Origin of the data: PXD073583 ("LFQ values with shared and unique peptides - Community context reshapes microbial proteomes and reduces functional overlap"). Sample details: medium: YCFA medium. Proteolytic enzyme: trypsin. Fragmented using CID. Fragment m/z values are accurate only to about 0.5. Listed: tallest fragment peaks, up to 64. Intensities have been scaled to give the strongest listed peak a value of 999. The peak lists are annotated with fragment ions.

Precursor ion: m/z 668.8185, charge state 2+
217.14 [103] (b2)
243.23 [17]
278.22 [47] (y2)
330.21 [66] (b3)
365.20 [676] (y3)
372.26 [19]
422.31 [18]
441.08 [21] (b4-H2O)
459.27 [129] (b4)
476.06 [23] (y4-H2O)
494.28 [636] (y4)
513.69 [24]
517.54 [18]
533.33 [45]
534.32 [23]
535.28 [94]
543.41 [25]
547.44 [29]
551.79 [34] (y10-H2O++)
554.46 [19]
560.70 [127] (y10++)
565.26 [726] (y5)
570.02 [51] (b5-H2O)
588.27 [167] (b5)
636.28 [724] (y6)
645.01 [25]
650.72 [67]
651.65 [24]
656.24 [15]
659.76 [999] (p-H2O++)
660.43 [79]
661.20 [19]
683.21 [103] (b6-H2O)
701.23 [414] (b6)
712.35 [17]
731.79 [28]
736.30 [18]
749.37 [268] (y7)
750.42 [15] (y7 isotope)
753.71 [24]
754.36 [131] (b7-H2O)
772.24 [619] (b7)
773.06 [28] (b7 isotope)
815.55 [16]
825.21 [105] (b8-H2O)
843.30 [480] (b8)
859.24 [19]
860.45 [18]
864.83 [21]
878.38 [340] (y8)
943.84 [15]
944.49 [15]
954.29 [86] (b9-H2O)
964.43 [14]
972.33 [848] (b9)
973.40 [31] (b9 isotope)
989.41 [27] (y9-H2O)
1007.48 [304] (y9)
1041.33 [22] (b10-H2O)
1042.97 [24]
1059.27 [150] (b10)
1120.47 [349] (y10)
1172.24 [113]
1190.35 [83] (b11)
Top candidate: SELEELAAESMK, probability 99%
Molecular formula: C55H93N13O23S; Calculated mass: 1335.6228 Da; Error: -0.3 ppm; Explained intensity: 91%; Bonds covered: 10 of 11; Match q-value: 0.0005; Protein: ABC-type glycerol-3-phosphate transport system, substrate-binding protein (SAMN02745229_00490, A0A1M5T5D0); Residues: 650-661; Species: Butyrivibrio fibrisolvens; Stretches of unproven order: S1-E2